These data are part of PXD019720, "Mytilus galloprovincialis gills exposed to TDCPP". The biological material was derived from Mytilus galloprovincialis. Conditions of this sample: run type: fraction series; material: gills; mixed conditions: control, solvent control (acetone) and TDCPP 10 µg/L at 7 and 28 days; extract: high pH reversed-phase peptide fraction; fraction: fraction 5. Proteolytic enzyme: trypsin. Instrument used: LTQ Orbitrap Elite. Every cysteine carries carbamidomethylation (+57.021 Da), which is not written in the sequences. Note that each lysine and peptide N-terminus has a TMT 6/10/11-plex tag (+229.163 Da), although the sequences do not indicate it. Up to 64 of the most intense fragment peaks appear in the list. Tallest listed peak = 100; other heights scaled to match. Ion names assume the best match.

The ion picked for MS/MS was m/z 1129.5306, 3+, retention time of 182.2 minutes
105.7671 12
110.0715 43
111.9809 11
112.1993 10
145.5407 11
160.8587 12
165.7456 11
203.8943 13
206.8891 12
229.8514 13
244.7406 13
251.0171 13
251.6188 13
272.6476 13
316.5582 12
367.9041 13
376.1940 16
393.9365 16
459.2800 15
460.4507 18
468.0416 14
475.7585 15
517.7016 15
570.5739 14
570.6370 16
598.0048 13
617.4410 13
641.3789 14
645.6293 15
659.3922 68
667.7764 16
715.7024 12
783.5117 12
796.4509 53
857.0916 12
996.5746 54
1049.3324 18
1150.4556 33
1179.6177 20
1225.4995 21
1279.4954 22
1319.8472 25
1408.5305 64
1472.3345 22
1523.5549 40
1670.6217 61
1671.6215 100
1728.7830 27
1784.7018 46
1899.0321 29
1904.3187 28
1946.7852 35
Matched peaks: 1671.62 = y14 isotope, 659.39 = b5, 1408.53 = y12, 1670.62 = y14, 996.57 = b8, 796.45 = b6, 110.07 = imm H, 1523.55 = y13, 1946.79 = y16, 1150.46 = y10, 1279.50 = y11, 376.19 = y4, 641.38 = b5-18
Peptide candidates:
#1 ISAGTHISPLSFYIFDEEEEEEEEGGSR	probable
Calculated mass: 3385.5677 Da
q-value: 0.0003
Observed mass: 3385.570 Da